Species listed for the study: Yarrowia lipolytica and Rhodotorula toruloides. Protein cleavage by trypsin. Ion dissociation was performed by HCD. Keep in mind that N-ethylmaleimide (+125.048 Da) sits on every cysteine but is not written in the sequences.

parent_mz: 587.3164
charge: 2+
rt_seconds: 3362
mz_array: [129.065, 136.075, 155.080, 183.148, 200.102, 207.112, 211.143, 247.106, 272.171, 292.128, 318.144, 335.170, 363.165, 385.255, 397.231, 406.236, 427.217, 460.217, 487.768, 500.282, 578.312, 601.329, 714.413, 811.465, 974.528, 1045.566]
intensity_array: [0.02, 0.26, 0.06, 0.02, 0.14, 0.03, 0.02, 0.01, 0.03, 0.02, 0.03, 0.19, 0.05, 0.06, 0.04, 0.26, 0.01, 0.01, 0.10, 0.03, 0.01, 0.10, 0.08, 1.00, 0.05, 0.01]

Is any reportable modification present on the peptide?
No.

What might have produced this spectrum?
{"AGAYPLTDLPR": 0.99}

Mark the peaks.
- y7, 811.465
- y7^2+, 406.236
- imm Y, 136.075
- a4, 335.170
- b3, 200.102
- y8^2+, 487.768
- y5, 601.329
- y6, 714.413
- y3, 385.255
- y8, 974.528
- b4, 363.165
- y7-H2O^2+, 397.231
- y2, 272.171
- y4, 500.282
- b2, 129.065
- internal PL-CO, 183.148
- internal PL, 211.143
- internal GAY, 292.128
- internal PLTD, 427.217
- parent-H2O^2+, 578.312
- y9, 1045.566
- b5, 460.217

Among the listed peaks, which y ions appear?
y2, y3, y4, y5, y6, y7, y8 and y9.

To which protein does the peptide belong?
RHTO0S13e02454g1_1 (RHTO0S_13e02454g, A0A061BBW7, Rhodotorula toruloides), residues 412 to 422 (not unique: other genes encoding it, 2).

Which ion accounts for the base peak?
That's y7 at m/z 811.465, in other words the last 7 residues (PLTDLPR), charge 1+.

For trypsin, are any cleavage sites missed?
There are none.